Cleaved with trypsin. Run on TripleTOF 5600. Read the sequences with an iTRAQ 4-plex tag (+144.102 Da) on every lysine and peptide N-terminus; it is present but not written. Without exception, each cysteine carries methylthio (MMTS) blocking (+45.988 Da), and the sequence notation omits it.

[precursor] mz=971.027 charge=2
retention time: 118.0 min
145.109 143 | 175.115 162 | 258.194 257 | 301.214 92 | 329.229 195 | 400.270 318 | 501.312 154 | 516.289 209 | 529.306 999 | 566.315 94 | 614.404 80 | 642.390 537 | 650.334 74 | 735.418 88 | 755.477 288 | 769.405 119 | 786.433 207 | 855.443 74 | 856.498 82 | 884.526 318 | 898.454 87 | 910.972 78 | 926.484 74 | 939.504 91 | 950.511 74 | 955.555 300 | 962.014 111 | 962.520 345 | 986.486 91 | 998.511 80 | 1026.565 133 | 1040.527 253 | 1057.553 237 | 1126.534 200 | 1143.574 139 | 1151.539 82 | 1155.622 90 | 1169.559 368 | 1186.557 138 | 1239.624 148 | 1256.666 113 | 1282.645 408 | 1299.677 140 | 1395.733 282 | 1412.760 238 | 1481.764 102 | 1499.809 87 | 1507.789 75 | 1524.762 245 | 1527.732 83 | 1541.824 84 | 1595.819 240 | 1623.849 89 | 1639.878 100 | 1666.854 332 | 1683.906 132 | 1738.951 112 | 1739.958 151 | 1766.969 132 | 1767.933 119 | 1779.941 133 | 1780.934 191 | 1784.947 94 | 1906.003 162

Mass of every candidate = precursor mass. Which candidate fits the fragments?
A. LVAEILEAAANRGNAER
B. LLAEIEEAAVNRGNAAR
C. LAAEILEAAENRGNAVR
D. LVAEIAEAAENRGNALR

Candidate C. Match counts for b and y ions: 3 for A, 3 for B, 18 for C and 3 for D.

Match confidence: high, 99%
Fragment ions:
516.29	y5
786.43	y7
1057.55	y10
1299.68	y12
650.33	y12^2
1412.76	y13
1541.82	y14
1683.91	y16
258.19	b1
329.23	b2
400.27	b3
529.31	b4
642.39	b5
755.48	b6
884.53	b7
955.56	b8
1155.62	b10
1766.97	b16
769.41	y7-NH3
898.45	y8-NH3
1040.53	y10-NH3
1169.56	y11-NH3
1282.65	y12-NH3
1395.73	y13-NH3
1524.76	y14-NH3
1595.82	y15-NH3
1666.85	y16-NH3
501.31	a4
1738.95	a16
962.01	precursor-H2O^2
962.52	precursor-NH3^2
145.11	whole tag
1739.96	a16 M+1